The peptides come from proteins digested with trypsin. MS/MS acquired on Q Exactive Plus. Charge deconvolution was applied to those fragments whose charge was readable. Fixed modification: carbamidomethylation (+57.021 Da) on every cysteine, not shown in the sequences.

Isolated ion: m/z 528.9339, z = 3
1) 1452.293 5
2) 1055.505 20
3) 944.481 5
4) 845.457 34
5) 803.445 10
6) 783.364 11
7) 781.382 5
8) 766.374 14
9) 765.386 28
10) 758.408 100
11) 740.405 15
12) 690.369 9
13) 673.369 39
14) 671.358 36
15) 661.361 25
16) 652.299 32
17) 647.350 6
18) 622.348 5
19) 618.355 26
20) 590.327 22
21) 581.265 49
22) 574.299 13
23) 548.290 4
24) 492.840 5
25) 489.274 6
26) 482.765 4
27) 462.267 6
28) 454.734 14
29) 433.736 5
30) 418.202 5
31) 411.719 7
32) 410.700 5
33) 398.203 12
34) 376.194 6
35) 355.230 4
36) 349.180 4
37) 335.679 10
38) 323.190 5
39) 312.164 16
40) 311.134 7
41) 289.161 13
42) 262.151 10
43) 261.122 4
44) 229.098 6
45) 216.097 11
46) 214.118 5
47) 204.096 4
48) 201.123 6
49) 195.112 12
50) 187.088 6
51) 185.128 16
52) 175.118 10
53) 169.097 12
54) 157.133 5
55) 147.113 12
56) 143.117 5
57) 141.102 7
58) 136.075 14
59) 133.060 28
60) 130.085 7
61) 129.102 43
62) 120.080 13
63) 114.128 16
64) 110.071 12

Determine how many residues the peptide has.
A total of 13 residues.

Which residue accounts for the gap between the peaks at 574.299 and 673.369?
The gap equals 99.070 and corresponds to valine (V), which has a residue mass of 99.068.

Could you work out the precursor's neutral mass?
By the relation M = (m/z − 1.00728) × 3, M is 1583.780 Da.

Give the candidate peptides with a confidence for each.
KM(+15.99)IANVM(+15.99)LAYENR - almost certain

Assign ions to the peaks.
136.075 imm Y, 175.118 y1, 195.112 b3++, 289.161 y2, 410.700 b7++, 418.202 y3, 574.299 b5, 581.265 y4, 652.299 y5, 673.369 b6, 765.386 y6

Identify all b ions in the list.
b3, b5, b6 and b7.